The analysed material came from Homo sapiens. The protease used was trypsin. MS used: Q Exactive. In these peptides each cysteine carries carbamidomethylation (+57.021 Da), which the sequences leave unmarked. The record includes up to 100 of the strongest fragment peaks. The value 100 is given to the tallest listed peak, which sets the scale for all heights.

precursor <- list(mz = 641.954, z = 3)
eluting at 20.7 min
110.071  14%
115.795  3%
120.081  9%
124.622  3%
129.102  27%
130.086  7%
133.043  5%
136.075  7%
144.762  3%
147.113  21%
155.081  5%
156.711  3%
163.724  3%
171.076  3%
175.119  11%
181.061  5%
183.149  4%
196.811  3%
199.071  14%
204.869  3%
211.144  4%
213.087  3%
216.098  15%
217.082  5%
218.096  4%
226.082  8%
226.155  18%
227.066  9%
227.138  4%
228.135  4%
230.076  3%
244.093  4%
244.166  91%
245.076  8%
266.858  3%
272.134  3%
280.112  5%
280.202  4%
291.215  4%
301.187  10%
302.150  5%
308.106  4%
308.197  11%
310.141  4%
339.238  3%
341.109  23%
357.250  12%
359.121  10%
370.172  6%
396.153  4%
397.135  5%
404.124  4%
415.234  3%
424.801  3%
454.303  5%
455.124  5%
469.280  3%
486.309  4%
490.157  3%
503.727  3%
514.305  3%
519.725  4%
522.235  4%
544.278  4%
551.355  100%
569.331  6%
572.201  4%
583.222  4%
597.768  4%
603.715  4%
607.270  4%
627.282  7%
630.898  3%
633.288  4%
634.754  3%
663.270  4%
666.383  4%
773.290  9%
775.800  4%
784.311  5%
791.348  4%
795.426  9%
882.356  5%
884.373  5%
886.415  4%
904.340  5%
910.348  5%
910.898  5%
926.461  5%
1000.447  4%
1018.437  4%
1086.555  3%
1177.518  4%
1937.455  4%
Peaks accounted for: -
Putative peptide: unassigned
Precursor neutral mass: 1922.840 Da